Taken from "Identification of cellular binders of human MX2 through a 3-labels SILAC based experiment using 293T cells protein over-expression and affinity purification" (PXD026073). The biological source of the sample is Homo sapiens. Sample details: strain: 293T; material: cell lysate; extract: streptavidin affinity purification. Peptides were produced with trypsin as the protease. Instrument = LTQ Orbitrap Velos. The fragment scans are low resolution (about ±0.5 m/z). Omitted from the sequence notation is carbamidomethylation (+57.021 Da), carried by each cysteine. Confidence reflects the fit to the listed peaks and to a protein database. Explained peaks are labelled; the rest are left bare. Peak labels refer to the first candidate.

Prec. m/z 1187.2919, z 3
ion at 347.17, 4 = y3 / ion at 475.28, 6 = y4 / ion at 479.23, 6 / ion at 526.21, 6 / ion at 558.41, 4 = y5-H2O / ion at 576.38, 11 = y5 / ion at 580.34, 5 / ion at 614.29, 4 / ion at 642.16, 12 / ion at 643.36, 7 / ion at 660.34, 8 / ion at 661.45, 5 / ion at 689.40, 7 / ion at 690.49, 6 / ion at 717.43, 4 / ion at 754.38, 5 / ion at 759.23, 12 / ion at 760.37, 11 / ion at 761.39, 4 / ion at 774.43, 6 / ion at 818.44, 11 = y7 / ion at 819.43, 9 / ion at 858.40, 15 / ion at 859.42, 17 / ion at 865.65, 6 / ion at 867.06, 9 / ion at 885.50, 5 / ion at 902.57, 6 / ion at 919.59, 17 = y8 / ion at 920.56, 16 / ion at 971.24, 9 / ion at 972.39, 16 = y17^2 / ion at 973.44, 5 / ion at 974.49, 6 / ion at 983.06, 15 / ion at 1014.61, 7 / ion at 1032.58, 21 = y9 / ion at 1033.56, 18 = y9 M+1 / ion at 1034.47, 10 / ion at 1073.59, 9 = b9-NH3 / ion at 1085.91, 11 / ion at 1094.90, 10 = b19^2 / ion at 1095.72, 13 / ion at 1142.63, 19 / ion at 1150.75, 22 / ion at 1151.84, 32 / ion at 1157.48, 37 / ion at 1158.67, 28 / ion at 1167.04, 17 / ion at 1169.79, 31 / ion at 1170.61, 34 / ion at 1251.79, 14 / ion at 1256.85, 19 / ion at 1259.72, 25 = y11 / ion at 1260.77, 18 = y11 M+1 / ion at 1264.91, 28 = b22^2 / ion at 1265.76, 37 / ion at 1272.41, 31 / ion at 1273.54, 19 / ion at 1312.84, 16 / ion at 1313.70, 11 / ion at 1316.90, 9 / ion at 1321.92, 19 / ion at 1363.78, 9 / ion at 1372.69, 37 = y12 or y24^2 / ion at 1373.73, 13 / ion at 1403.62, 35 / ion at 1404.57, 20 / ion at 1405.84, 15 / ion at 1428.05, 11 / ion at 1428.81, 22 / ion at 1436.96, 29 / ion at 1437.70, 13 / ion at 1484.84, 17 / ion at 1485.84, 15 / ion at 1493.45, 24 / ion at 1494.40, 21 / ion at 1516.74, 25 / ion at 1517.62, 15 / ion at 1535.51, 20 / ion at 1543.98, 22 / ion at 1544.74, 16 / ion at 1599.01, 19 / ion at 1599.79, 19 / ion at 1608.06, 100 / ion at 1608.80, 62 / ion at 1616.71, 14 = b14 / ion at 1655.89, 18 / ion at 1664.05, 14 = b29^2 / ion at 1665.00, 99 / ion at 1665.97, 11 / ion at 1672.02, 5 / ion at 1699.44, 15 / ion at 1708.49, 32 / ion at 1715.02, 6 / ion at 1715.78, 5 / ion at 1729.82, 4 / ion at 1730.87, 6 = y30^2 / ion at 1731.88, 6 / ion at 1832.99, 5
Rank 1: VTM(+15.99)LIDQLCGRDPTLTDELLNILTELTQLSK (98%)
Mods: oxidation on M3
Formula: C153H263N39O53S2
Calculated monoisotopic mass: 3558.8525 Da
Share of listed intensity explained: 16%
Cleavages seen: 11 of 30
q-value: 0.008
Protein's organism: Homo sapiens
Measured neutral mass: 3558.854 Da
Specificity: one end was not made by the enzyme
Residues whose order the peaks leave open: T2-T14, L15-L19, N21-I22, E25-L26, S30-K31